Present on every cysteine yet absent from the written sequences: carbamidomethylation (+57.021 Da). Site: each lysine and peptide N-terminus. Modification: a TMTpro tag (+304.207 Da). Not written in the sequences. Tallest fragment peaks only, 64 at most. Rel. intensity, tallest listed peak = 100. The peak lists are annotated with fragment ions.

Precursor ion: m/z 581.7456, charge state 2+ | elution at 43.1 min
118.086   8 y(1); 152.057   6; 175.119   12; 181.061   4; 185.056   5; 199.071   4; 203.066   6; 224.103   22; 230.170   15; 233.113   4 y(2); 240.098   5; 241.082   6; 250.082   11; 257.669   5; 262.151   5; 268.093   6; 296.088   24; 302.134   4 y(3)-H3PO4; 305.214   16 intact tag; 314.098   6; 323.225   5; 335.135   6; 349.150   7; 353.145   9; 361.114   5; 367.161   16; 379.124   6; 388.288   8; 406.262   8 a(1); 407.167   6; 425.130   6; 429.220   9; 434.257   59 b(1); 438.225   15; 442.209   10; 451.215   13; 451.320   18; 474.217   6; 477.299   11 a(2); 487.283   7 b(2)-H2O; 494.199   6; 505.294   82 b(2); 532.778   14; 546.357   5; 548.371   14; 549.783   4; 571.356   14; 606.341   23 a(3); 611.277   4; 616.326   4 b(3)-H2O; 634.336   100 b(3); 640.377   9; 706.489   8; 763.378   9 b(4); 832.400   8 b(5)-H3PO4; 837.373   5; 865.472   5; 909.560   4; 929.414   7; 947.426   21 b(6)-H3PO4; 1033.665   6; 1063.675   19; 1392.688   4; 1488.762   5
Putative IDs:
  EAEES(ph)DV, probability 99%
Mods: phosphorylation on S5
Chemical formula: C38[13C]7H73N8[15N]2O23P
Error: +0.3 ppm
Backbone bonds with an ion: 6 of 6
Organism: Mus musculus
Precursor neutral mass: 1161.477 Da

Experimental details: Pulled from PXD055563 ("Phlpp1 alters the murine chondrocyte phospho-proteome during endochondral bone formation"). In terms of species, the sample is from Mus musculus. The protease used was trypsin. MS used: Orbitrap Fusion Lumos.